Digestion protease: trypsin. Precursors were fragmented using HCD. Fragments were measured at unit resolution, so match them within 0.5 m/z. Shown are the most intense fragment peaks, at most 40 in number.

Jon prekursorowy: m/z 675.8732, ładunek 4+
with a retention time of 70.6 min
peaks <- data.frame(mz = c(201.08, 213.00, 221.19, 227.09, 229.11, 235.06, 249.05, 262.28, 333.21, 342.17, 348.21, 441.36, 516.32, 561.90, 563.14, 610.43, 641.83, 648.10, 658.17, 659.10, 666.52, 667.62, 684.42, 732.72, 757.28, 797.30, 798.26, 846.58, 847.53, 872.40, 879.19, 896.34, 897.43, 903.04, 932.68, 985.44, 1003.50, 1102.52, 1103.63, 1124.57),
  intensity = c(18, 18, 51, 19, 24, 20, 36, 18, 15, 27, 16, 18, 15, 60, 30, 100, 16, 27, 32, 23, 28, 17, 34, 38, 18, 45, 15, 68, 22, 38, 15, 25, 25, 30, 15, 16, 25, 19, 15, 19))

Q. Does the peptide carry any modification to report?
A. No reportable modification.

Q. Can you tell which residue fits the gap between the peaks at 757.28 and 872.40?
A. Observed 115.12, residue mass 115.03, matched to aspartate (D).

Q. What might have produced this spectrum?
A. EKDPDVLVLDIIMPHLDGLAVLER (0.99)

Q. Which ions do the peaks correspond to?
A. 516.32 y4; 561.90 y10++; 610.43 b16+++ or y11++; 684.42 b6; 732.72 y13++; 757.28 y7; 797.30 b7; 798.26 b7 M+1; 846.58 y15++; 872.40 y8; 896.34 b8; 903.04 y16++; 985.44 y9; 1124.57 b10

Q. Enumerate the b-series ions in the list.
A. b6, b7, b8 and b10.

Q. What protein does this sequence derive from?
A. Stage 0 sporulation protein A (spo0A, P06534), residues 47 to 70.

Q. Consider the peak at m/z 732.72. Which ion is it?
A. The peak at m/z 732.72 is the ion y13++, which here means the last 13 residues (IMPHLDGLAVLER), charge 2+.

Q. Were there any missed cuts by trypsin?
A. Total missed: 1 (after K2).